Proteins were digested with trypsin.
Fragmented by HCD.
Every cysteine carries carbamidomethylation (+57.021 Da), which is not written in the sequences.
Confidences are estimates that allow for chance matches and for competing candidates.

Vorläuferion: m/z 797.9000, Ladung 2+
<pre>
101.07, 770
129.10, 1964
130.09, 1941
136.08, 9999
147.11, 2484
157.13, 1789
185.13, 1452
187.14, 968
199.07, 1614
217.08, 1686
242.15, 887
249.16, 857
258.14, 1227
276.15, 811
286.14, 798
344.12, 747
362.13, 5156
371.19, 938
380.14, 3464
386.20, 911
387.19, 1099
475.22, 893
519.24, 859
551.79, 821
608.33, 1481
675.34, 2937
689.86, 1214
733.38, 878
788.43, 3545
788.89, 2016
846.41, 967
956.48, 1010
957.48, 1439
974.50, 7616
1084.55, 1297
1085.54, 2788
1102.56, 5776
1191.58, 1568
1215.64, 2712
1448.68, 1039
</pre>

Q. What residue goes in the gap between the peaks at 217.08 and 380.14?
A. The gap is 163.06, which matches tyrosine (Y), residue mass 163.06.

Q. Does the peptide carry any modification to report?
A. None.

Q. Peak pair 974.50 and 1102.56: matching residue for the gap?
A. The distance between the peaks is 128.06, which fits the residue mass of glutamine (Q), 128.06.

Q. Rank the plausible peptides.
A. ESYLQWLRDQEK
P(correct): 0.90
Lower-ranked matches: none

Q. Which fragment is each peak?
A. y1 (147.11), y2 (276.15), y4 (519.24), y5 (675.34), y6 (788.43), y7 (974.50), y8 (1102.56), y8 2+ (551.79), y9 (1215.64), y9 2+ (608.33), y10 2+ (689.86), y11 2+ (733.38), b2 (217.08), b3 (380.14), b9 (1191.58), b11 (1448.68), y1-H2O (129.10), y1-NH3 (130.09), y2-H2O (258.14), y3-H2O (386.20), y3-NH3 (387.19), y7-NH3 (957.48), y8-H2O (1084.55), y8-NH3 (1085.54), b2-H2O (199.07), b3-H2O (362.13), b4-H2O (475.22), precursor-H2O 2+ (788.89), int(LQ) (242.15), Q immonium (101.07), Y immonium (136.08)

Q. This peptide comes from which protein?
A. OTU domain-containing protein 5 (OTUD5, Q96G74), residues 405 to 416.

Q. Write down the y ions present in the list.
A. y1, y2, y4, y5, y6, y7, y8, y9, y10 and y11.